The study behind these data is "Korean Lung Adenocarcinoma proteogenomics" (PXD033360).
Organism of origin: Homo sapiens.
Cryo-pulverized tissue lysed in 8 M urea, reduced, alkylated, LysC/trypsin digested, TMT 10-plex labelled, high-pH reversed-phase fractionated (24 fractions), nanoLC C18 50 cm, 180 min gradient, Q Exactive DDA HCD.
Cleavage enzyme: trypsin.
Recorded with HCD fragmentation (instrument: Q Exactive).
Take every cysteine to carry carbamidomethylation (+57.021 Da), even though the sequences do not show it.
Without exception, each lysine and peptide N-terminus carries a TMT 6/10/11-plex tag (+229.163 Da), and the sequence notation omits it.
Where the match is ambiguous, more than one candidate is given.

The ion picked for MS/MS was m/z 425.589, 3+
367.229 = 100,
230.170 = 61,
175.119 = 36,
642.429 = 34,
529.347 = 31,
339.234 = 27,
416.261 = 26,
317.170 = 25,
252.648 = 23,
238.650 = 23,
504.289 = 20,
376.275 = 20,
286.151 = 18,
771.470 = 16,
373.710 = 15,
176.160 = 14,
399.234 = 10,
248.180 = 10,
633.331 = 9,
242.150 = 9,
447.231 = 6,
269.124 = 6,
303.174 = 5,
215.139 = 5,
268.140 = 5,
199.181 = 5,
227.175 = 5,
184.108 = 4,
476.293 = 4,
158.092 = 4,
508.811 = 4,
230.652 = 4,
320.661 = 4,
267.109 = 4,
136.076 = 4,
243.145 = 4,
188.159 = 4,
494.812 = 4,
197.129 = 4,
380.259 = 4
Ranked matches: {"HHELILQR": "99%"}
PTMs: only the fixed ones
Molecular formula: C54[13C]4H96N17[15N]O14
Explained intensity: 79%
Cleavages seen: 7 of 7
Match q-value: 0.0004
From protein: Telomerase protein component 1 (TEP1, Q99973)
Protein's organism: Homo sapiens
Measured neutral mass: 1273.745 Da
Fragment annotation: 158.092: y1-NH3 | 175.119: y1 | 199.181: int LI-CO | 227.175: int LI | 230.170: intact tag | 242.150: int LQ | 252.648: b2^2 | 267.109: int HE | 286.151: y2-NH3 | 303.174: y2 | 317.170: b3^2 | 339.234: a1 | 367.229: b1 | 373.710: b4^2 | 399.234: y3-NH3 | 416.261: y3 | 476.293: a2 | 504.289: b2 | 529.347: y4 | 633.331: b3 | 642.429: y5 | 771.470: y6